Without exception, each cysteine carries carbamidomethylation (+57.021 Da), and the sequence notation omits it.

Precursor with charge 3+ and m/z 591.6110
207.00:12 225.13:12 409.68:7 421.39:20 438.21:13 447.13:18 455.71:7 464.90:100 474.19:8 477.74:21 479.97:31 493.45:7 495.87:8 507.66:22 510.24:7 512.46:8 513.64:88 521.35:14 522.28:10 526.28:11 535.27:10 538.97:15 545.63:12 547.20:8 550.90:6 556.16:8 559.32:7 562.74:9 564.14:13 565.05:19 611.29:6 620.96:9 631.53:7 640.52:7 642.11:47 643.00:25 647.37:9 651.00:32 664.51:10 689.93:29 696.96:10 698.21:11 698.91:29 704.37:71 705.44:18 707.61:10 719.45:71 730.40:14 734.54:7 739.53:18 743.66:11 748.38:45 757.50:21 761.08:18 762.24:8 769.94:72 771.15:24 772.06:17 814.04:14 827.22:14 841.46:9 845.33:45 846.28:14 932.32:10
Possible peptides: {"SFTHEQDSHGNSSVIK": "99%"}
Mods: none
Elemental formula: C74H113N23O28
Calculated monoisotopic mass: 1771.8125 Da
Precursor error: -0.8 ppm
Intensity explained: 51%
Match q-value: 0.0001
Source protein: BTB/POZ domain-containing protein 8 (Btbd8, D3YUB6)
Species: Mus musculus
Precursor neutral mass: 1771.811 Da
Peak labels:
ion	m/z
y8 2+	421.39
y9-H2O 2+	455.71
y9 2+	464.90
y13 3+	479.97
b9 2+	535.27
b11 2+	620.96
y6	647.37
y12 2+	651.00
b12 2+	664.51
b13-H2O 2+	698.91
y7	704.37
y7 M+1	705.44
y13 2+	719.45
b6	730.40
b14-H2O 2+	748.38
b14 2+	757.50
y14 2+	769.94
b15 2+	814.04
y8	841.46
b7	845.33
b7 M+1	846.28
b8	932.32

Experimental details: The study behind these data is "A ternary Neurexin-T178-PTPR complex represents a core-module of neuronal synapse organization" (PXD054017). Species in the dataset: Mus musculus and Rattus norvegicus. Sample details: material: brain membrane fraction; genotype: NRX3 knockout; treatment: affinity purification with anti-NRX3; method: Orbitrap Elite, CID top10. Proteolysis: trypsin. Fragmentation was done with CID. Expect fragment mass errors of up to 0.5 m/z.